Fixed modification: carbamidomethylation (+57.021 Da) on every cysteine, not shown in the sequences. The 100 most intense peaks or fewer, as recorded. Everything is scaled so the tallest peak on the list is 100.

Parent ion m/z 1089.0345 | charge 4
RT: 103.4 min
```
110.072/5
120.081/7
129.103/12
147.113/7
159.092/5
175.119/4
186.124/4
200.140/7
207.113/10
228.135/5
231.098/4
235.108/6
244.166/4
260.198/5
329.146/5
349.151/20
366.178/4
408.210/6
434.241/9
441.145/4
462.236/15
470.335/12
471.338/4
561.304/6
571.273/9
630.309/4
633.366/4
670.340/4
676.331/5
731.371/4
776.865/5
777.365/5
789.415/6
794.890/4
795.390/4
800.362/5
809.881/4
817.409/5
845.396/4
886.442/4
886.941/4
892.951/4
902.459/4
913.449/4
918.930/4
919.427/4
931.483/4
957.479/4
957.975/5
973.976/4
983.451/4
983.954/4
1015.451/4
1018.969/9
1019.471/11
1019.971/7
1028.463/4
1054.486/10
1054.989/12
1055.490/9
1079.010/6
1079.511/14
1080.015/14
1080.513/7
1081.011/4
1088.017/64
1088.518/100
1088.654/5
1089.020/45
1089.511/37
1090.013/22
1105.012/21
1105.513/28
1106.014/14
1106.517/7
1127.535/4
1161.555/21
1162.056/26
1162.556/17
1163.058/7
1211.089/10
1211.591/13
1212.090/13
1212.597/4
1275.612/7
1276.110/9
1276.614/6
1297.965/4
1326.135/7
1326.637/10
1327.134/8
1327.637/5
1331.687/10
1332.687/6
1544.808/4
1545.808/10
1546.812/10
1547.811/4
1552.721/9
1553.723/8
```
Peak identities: 110.072 (H immonium), 120.081 (F immonium), 129.103 (y1-H2O), 147.113 (y1), 200.140 (NI-CO internal), 207.113 (a2), 228.135 (NI internal), 231.098 (TE internal), 235.108 (b2), 349.151 (b3), 408.210 (y4), 434.241 (a4), 462.236 (b4), 561.304 (b5), 571.273 (y5), 670.340 (y6), 676.331 (b6), 776.865 (y13++), 777.365 (y13++ iso1), 789.415 (b7), 794.890 (b14++), 795.390 (b14++ iso1), 817.409 (y7), 845.396 (y14++), 892.951 (b16-H2O++), 918.930 (y15++), 919.427 (y15++ iso1), 957.479 (b17-H2O++), 957.975 (b17-H2O++ iso1), 983.451 (y16++), 983.954 (y16++ iso1), 1018.969 (y17++), 1019.471 (y17++ iso1), 1019.971 (y17++ iso2), 1054.486 (y18++), 1054.989 (y18++ iso1), 1055.490 (y18++ iso2), 1105.012 (y19++), 1105.513 (y19++ iso1), 1106.014 (y19++ iso2), 1106.517 (y19++ iso3), 1161.555 (y20++), 1162.056 (y20++ iso1), 1162.556 (y20++ iso2), 1163.058 (y20++ iso3), 1211.089 (y21++), 1211.591 (y21++ iso1), 1212.090 (y21++ iso2), 1212.597 (y21++ iso3), 1275.612 (y22++), 1276.110 (y22++ iso1), 1276.614 (y22++ iso2), 1326.135 (y23++), 1326.637 (y23++ iso1), 1327.134 (y23++ iso2), 1327.637 (y23++ iso3), 1552.721 (y13), 1553.723 (y13 iso1)
Plausible peptides:
  SFNIVDIKPANMEELTEVITAAEFHPHQCNVFVYSSSK at M+1	highly likely
Modifications: only the fixed ones
Elemental formula: C194H295N49O61S2
Calculated mass: 4351.0929 Da
From protein: Serine/threonine-protein phosphatase 2A 55 kDa regulatory subunit B delta isoform (PPP2R2D, Q66LE6)
Observed mass: 4352.109 Da (M+1 peak)
Order taken from the database: S1-F2, K8-E14, P26-V31

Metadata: The sample was obtained from Homo sapiens. Sample conditions: material: bladder tissue; method: LC-MS/MS, Q Exactive HF. Proteolysis was carried out with trypsin. Fragmentation was done with HCD.